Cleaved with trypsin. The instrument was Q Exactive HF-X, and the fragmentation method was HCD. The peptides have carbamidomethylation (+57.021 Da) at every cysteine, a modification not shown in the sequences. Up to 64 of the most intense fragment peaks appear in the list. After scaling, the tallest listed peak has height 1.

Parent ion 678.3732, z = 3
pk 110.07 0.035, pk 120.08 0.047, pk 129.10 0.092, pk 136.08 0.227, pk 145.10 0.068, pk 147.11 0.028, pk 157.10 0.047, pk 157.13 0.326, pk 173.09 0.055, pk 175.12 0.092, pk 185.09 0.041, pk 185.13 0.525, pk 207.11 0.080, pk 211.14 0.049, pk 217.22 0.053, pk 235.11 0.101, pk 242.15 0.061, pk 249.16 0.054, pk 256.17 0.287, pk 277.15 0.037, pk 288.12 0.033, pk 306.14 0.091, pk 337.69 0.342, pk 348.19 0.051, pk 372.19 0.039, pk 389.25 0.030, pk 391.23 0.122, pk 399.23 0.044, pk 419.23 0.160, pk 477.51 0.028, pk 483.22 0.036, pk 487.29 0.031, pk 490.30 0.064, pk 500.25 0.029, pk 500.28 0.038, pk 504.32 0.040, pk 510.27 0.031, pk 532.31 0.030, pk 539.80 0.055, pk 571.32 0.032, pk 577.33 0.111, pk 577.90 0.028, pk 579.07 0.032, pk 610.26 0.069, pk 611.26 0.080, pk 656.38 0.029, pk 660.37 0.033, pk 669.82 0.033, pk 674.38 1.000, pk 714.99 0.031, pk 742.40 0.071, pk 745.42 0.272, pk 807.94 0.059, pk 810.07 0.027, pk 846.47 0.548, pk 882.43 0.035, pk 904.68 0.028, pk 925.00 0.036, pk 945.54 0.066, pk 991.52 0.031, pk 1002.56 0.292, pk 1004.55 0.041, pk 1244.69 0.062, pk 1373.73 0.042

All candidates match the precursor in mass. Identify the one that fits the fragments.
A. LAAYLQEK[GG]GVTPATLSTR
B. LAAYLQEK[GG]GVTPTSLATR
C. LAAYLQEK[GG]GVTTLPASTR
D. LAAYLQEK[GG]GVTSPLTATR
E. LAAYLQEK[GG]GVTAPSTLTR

(E)
A count of matched b and y ions gives 15 for A, 14 for B, 14 for C, 14 for D and 19 for E.

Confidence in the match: 0.99
What each peak is: 175.12: y1 +R, 389.25: y3 +LT, 490.30: y4 +T, 577.33: y5 +S, 674.38: y6 +P, 337.69: y6 2+, 745.42: y7 +A, 846.47: y8 +T, 945.54: y9 +V, 1002.56: y10 +G, 1244.69: y11 +K[GG], 1373.73: y12 +E, 807.94: y14 2+ +LQ, 925.00: y16 2+ +AY, 185.13: b2 +LA, 256.17: b3 +A, 419.23: b4 +Y, 532.31: b5 +L, 660.37: b6 +Q, 742.40: y13-H2O 2+, 157.13: a2, 391.23: a4, 504.32: a5, 129.10: int GV-CO, 145.10: int TA-CO, 157.10: int GV, 173.09: int TA, 185.09: int PS, 207.11: int AY-CO, 235.11: int AY, 242.15: int LQ, 249.16: int YL-CO, 277.15: int YL, 306.14: int AAY, 348.19: int AYL, 372.19: int EK[GG], 399.23: int K[GG]GV, 500.25: int QEK[GG], 500.28: int K[GG]GVT, 136.08: immonium Y